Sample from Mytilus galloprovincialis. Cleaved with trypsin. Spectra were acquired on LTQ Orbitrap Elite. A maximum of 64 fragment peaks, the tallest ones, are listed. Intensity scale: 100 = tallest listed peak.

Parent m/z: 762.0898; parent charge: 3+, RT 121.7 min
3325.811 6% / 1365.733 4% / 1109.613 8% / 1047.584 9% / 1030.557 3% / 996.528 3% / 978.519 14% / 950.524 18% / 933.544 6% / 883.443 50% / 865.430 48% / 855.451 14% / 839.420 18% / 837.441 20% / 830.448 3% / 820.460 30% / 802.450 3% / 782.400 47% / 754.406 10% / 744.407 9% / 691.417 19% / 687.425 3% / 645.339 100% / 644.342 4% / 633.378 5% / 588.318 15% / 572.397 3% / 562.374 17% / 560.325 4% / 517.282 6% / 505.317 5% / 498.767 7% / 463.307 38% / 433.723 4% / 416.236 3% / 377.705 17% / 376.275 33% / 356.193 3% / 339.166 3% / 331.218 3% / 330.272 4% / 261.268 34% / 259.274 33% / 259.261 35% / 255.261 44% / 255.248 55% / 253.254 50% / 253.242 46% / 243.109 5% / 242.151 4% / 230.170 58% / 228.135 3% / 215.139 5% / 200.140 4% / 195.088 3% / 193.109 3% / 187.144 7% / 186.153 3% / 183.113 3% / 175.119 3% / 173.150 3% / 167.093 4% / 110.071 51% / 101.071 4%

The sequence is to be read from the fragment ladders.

Precursor m/z = 762.0898, charge = 3+, neutral mass = 2283.248 Da.

Stepping through the y ions from the C-terminus, beginning from water plus a proton (19.018):
y1 376.275: +357.257 = K(+229.16)
y2 463.307: +87.032 = S
y3 562.374: +99.067 = V
y4 691.417: +129.043 = E
y5 820.460: +129.043 = E
y6 933.544: +113.084 = L/I
y7 1047.584: +114.040 = N
Intact peptide (MH+) less the final y ion: 1236.67 = residues not identified by this step

Series: b; read from: N-terminus; start: a proton (1.007):
b? 416.236: +415.229 = a mass that would fit W, or A + D, or E + G, after taking off the terminal +229.16
b? 517.282: +101.046 = T
b? 588.318: +71.036 = A
b? 645.339: +57.021 = G
b? 782.400: +137.061 = H
b? 883.443: +101.043 = T
b? 996.528: +113.085 = L/I
b? 1109.613: +113.085 = L/I

Across the two ladders, b 1109.613 to the complement of y 1047.584: 128.07 = Q

Sequence with mass gaps: <415.229>TAGHTLLQNLEEVSK(tmt). Leu and Ile weigh the same, so both are written L.

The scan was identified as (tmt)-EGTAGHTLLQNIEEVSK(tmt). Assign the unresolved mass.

(tmt)-EG accounts for the 415.229 gap (calc. 415.227).
Peptide mass: 2283.248 Da (calculated).

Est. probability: 0.99
Fragment annotation: 101.07 is immonium Q, 110.07 is immonium H, 167.09 is int(GH-CO), 187.14 is int(TL-CO), 195.09 is int(GH), 200.14 is int(NI-CO), 215.14 is int(TL), 228.14 is int(NI), 230.17 is intact tag, 242.15 is int(LQ), 243.11 is int(QN), 331.22 is a1, 356.19 is int(LQN), 376.28 is y1, 416.24 is b2, 463.31 is y2, 498.77 is b8 2+, 517.28 is b3, 560.33 is a4, 562.37 is y3, 588.32 is b4, 645.34 is b5, 691.42 is y4, 754.41 is a6, 782.40 is b6, 802.45 is y5-H2O, 820.46 is y5, 855.45 is a7, 865.43 is b7-H2O, 883.44 is b7, 933.54 is y6, 978.52 is b8-H2O, 996.53 is b8, 1030.56 is y7-NH3, 1047.58 is y7, 1109.61 is b9